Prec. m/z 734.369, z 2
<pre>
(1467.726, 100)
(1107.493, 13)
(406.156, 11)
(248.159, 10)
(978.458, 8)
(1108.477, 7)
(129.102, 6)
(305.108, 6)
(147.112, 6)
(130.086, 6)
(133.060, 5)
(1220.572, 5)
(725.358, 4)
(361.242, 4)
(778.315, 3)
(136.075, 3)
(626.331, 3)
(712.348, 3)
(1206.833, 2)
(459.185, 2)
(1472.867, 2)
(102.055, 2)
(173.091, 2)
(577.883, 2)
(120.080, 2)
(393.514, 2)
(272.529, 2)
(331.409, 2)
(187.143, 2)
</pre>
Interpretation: TDREFETVELTK
Confidence in the match: 90%
Modifications: none; Chemical formula: C63H102N16O24; Share of listed intensity explained: 79%; From protein: DUF4861 domain-containing protein (SAMN05444388_11263, A0A1M5TVU9); Taxon: Flavobacterium johnsoniae; Residues the ladder does not order: T1-D2, R3-V8
Fragment assignments: 102.055 (imm. E), 120.080 (imm. F), 129.102 (y1-H2O), 130.086 (y1-NH3), 147.112 (y1), 248.159 (y2), 361.242 (y3), 406.156 (internal-EFE), 626.331 (y10^2), 725.358 (precursor-H2O^2), 978.458 (b8), 1107.493 (b9), 1220.572 (b10), 1467.726 (precursor)

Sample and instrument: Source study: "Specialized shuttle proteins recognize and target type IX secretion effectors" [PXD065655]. The biological source of the sample is Flavobacterium johnsoniae. Sample conditions: strain: CJ1827 (streptomycin-resistant derivative of ATCC 17061); material: cell lysate; medium: Casitone Yeast Extract (CYE); extract: anti-GFP co-immunoprecipitation after DSSO cross-linking. Proteolysis: trypsin. Source instrument: Q Exactive Plus. Peaks come from MaxQuant's processed lists, in which most multiply charged fragments are given as 1+.